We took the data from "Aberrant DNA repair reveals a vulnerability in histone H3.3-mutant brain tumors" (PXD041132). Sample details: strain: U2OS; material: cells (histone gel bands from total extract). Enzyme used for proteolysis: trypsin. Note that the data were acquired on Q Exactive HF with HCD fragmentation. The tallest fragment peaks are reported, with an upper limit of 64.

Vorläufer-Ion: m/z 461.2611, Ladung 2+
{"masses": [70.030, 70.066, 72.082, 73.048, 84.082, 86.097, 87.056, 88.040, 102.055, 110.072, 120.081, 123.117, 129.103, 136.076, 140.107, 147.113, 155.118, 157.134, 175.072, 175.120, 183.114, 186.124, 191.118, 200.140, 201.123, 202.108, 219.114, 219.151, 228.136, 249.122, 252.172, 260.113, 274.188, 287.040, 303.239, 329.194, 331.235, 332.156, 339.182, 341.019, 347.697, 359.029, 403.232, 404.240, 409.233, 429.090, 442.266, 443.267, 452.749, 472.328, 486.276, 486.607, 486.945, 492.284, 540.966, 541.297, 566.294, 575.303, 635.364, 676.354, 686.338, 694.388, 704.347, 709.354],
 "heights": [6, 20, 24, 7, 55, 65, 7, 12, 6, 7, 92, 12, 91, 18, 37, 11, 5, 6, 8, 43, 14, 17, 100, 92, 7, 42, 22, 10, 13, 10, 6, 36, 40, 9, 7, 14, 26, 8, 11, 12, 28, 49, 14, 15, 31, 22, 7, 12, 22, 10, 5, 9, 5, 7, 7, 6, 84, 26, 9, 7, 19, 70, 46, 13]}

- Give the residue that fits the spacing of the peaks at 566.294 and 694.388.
  Measured gap 128.094 versus residue mass 128.095: a match to lysine (K).

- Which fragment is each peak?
  175.120,y1 +R
274.188,y2 +V
403.232,y3 +E
566.294,y4 +Y
694.388,y5 +K
347.697,y5 2+
404.240,y6 2+ +L
228.136,b2 +NL
339.182,y5-NH3 2+
87.056,a1
200.140,a2
452.749,precursor-NH3 2+
72.082,immonium V
84.082,immonium K-NH3
86.097,immonium L/I
102.055,immonium E
136.076,immonium Y

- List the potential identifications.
  NLKYEVR - 0.99

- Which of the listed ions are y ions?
  y1, y2, y3, y4, y5 and y6.